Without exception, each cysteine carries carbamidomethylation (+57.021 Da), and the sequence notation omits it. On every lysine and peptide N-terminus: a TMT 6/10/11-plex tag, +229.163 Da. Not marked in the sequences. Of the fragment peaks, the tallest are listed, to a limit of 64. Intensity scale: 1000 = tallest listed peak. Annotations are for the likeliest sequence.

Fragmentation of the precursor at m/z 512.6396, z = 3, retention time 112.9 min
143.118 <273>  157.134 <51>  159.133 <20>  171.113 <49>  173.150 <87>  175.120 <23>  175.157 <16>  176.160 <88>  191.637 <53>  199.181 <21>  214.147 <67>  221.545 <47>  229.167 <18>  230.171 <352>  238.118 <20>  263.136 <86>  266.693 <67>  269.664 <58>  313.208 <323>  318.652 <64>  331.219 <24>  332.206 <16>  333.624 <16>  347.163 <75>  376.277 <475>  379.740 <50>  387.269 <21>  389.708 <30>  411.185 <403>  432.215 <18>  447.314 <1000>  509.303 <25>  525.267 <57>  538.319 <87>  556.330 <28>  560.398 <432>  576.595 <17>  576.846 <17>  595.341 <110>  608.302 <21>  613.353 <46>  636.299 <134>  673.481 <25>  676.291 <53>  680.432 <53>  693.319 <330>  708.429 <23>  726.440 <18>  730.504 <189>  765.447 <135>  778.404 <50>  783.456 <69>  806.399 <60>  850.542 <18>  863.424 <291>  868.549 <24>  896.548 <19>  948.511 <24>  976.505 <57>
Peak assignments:
* 376.28 = y1
* 447.31 = y2
* 560.40 = y3
* 673.48 = y4
* 730.50 = y5
* 411.19 = b1
* 636.30 = b3
* 693.32 = b4
* 806.40 = b5
* 863.42 = b6
* 976.51 = b7
* 538.32 = b3-H3PO4
* 595.34 = b4-H3PO4
* 676.29 = b4-NH3
* 708.43 = b5-H3PO4
* 765.45 = b6-H3PO4
* 608.30 = a3
* 778.40 = a5
* 948.51 = a7
* 143.12 = int. GI-CO
* 171.11 = int. GI
* 230.17 = tag ion
Interpretation: T(+79.97)PQGIGLLAK (very high)
Modified residues: phosphorylation on T1
Chemical formula: C61[13C]8H121N14[15N]2O20P
Precursor error: +5.2 ppm
Cleavages seen: 8 of 9
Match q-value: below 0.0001
Order not shown by the fragments: P2-Q3

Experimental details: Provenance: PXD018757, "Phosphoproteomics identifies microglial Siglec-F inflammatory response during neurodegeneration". Sampled organism(s): Mus musculus. Conditions of this sample: method: TMT labelled, phosphopeptide enrichment, LC-MS/MS. Peptides were generated by digestion with trypsin. Fragmentation type: HCD.